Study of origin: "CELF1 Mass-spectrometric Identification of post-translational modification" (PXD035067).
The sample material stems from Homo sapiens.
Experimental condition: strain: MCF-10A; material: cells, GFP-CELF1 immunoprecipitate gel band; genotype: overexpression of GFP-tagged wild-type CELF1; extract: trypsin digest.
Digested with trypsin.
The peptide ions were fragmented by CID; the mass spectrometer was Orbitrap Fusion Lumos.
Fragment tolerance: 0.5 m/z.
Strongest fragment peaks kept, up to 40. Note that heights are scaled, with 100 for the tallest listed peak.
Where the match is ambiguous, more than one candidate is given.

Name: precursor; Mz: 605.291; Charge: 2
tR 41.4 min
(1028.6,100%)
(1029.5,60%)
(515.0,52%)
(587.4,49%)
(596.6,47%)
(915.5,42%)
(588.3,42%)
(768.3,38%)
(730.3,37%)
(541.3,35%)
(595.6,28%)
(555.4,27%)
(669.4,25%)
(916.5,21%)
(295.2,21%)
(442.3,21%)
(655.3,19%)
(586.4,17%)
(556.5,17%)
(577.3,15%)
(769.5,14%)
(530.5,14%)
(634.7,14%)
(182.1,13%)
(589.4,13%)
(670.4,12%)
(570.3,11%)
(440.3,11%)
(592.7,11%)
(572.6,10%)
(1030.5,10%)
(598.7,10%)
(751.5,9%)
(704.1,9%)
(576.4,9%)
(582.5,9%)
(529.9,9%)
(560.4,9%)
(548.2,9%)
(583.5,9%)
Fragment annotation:
y(1) +Y: 182.1
y(2) +I: 295.2
y(3) +F: 442.3
y(4) +L: 555.4
y(5) +N: 669.4
b(6): 541.3
b(7) +N: 655.3
b(8) +L: 768.3
b(9) +F: 915.5
b(10) +I: 1028.6
parent-H2O^2+: 596.6
y(5) isotope: 670.4
b(8) isotope: 769.5
b(9) isotope: 916.5
b(10) isotope: 1029.5
Peptide call: EGPEGANLFIY, 99%
Formula: C56H80N12O18
Intensity explained: 53%
Cleavages seen: 5 of 10
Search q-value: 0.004
Stretches of unproven order: E1-A6